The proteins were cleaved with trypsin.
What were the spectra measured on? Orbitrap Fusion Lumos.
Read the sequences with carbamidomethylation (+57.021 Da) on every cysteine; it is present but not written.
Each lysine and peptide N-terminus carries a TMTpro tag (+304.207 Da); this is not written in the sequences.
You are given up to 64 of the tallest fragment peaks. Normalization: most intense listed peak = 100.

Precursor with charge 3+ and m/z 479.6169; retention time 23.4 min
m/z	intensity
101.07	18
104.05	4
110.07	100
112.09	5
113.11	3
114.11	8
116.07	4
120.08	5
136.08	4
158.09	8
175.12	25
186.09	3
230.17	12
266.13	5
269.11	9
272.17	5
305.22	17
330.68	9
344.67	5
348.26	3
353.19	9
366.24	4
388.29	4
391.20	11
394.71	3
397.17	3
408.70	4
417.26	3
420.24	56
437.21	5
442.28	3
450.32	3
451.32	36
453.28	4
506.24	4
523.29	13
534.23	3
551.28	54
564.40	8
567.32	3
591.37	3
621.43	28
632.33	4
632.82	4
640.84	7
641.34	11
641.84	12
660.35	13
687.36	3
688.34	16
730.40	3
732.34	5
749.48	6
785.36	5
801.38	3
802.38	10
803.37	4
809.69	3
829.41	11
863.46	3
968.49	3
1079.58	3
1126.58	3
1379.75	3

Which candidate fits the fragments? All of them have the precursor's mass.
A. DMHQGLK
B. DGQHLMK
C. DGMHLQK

Best fit: A

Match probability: 90%
Peak assignments: immonium Q = 101.07; immonium M = 104.05; immonium H = 110.07; internal QG-CO = 158.09; internal QG = 186.09; internal HQ = 266.13; internal MH = 269.11; tag ion = 305.22; b3^2+ = 344.67; internal MHQ = 397.17; b4^2+ = 408.70; b1 = 420.24; b5^2+ = 437.21; y1 = 451.32; a2 = 523.29; b2 = 551.28; y2 = 564.40; y3 = 621.43; a3 = 660.35; b3 = 688.34; y4 = 749.48; b6-H2O = 968.49